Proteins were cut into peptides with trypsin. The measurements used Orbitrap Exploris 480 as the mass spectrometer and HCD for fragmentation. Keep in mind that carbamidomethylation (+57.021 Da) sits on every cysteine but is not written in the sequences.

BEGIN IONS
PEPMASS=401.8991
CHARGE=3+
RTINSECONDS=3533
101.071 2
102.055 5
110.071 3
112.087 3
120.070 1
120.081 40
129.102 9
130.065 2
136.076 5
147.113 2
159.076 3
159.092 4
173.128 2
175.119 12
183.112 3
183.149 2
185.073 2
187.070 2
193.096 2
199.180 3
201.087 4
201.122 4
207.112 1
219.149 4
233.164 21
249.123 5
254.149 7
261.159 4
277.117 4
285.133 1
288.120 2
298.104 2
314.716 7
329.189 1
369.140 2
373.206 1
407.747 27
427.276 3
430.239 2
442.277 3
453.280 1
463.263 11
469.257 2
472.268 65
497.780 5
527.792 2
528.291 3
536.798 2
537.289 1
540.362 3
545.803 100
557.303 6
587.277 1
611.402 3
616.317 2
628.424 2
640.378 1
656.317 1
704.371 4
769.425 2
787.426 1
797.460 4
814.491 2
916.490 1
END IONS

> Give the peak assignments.
175.119 [y(1)], 628.424 [y(5)], 314.716 [y(5)(2+)], 814.491 [y(7)], 407.747 [y(7)(2+)], 472.268 [y(8)(2+)], 545.803 [y(9)(2+)], 261.159 [b(2)], 427.276 [y(3)-17], 540.362 [y(4)-17], 611.402 [y(5)-17], 797.460 [y(7)-17], 463.263 [y(8)-18(2+)], 536.798 [y(9)-18(2+)], 537.289 [y(9)-17(2+)], 233.164 [a(2)], 159.076 [int(EG-28)], 187.070 [int(EG)], 201.087 [int(EA)], 249.123 [int(FE-28)], 277.117 [int(FE)], 102.055 [immonium E], 112.087 [immonium R-17], 120.081 [immonium F]

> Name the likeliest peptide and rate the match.
IFEGEALLRR (secure, 99%)

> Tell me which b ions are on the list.
b2.